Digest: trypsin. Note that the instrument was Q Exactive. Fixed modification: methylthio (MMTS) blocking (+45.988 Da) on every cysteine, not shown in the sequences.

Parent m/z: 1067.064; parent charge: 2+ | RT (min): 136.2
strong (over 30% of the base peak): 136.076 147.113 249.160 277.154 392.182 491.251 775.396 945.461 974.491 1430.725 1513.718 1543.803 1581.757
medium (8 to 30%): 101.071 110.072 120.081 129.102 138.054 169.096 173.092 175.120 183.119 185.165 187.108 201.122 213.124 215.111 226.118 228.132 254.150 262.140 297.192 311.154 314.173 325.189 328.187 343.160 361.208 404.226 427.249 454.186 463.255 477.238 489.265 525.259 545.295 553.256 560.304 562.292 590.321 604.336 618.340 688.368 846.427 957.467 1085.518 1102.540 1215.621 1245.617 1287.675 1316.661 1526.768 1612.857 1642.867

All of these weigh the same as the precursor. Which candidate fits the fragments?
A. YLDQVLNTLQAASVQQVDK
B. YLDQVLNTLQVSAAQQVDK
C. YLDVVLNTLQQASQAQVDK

C

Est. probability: 99%
Identified fragments: immonium Q at 101.07, y1-H2O at 129.10, immonium Y at 136.08, y1 at 147.11, LN internal at 228.13, a2 at 249.16, y2 at 262.14, b2 at 277.15, DVV internal at 314.17, LDV internal at 328.19, QVD internal at 343.16, y3 at 361.21, b3 at 392.18, a4 at 463.26, y4 at 489.27, b4 at 491.25, y5 at 560.30, b5 at 590.32, y6 at 688.37, y7 at 775.40, y8 at 846.43, y9-NH3 at 957.47, y9 at 974.49, y10-NH3 at 1085.52, y10 at 1102.54, y11 at 1215.62, b11 at 1287.68, y12 at 1316.66, y13 at 1430.73, y14-NH3 at 1526.77, y14 at 1543.80, y15 at 1642.87